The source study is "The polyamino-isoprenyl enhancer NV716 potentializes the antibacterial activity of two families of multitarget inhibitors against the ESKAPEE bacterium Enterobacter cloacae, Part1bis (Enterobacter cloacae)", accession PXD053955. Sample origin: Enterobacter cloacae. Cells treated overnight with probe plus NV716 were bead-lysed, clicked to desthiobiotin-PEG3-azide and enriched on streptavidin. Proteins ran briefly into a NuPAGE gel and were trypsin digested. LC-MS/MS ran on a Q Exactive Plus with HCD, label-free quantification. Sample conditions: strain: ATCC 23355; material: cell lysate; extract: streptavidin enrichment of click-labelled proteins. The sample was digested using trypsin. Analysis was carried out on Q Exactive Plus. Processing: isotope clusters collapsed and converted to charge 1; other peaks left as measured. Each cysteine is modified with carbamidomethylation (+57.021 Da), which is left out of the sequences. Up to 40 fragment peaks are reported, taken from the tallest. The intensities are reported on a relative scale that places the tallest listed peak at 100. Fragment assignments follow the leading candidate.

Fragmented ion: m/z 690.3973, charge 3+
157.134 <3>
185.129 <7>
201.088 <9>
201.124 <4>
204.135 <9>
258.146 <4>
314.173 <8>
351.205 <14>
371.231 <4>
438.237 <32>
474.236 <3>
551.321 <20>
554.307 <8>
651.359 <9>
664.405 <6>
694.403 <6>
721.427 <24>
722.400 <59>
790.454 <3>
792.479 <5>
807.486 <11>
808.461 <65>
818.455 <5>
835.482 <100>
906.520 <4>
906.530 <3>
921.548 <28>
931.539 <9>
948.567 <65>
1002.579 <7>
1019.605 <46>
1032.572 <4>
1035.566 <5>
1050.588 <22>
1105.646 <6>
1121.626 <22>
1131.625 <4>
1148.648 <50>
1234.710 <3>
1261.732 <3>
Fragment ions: 204.135 is y(2); 351.205 is y(3); 438.237 is y(4); 551.321 is y(5); 664.405 is y(6); 721.427 is y(7); 808.461 is y(8); 921.548 is y(9); 1050.588 is y(10); 1121.626 is y(11); 1234.710 is y(12); 554.307 is b(4); 651.359 is b(5); 722.400 is b(6); 835.482 is b(7); 948.567 is b(8); 1019.605 is b(9); 1148.648 is b(10); 1261.732 is b(11); 790.454 is y(8)-H2O; 1032.572 is y(10)-H2O; 818.455 is b(7)-NH3; 931.539 is b(8)-NH3; 1002.579 is b(9)-NH3; 1131.625 is b(10)-NH3; 694.403 is a(6); 807.486 is a(7); 157.134 is int. AI-CO; 185.129 is int. AI; 201.088 is int. AE; 201.124 is int. IS; 258.146 is int. ISG; 314.173 is int. LAE; 371.231 is int. ISGI
Sequence: RPK[+43.0058]EPAILAEISGIISFGK
Match probability: 90%
Modified residues: carbamylation on K3
Calculated mass: 2068.1681 Da
Error: +1.0 ppm
Protein: DNA-directed RNA polymerase subunit beta' (rpoC, A0A7H8UAG5)
Residues: 1149-1167